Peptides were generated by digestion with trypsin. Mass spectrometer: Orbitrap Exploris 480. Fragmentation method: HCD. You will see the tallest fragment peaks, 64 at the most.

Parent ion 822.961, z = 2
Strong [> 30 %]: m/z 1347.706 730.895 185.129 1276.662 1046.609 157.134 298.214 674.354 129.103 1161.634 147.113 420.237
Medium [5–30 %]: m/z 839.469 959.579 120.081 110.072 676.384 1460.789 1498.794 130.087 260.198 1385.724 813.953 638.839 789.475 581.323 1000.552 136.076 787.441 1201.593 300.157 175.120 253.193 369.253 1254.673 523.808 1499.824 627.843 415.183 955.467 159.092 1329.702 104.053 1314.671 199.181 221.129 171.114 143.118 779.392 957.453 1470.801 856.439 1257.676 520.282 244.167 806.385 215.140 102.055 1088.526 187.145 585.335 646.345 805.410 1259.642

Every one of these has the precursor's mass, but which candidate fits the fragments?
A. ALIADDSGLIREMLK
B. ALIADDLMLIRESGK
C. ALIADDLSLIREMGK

Candidate A.

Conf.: 99%
Assignments:
* 102.055 = immonium E
* 104.053 = immonium M
* 129.103 = y1-H2O+
* 130.087 = y1-NH3+
* 143.118 = int GL-CO
* 147.113 = y1+
* 157.134 = a2+
* 171.114 = int GL
* 185.129 = b2+
* 260.198 = y2+
* 298.214 = b3+
* 300.157 = int IAD
* 369.253 = b4+
* 415.183 = int IADD
* 520.282 = y4+
* 523.808 = y9++
* 581.323 = y10++
* 627.843 = b12++
* 638.839 = y11++
* 674.354 = y12++
* 676.384 = y5+
* 730.895 = y13++
* 787.441 = y14++
* 789.475 = y6+
* 813.953 = parent-H2O++
* 856.439 = b9+
* 959.579 = y8+
* 1046.609 = y9+
* 1161.634 = y10+
* 1254.673 = b12+
* 1259.642 = y11-NH3+
* 1276.662 = y11+
* 1329.702 = y12-H2O+
* 1347.706 = y12+
* 1385.724 = b13+
* 1460.789 = y13+
* 1470.801 = a14+
* 1498.794 = b14+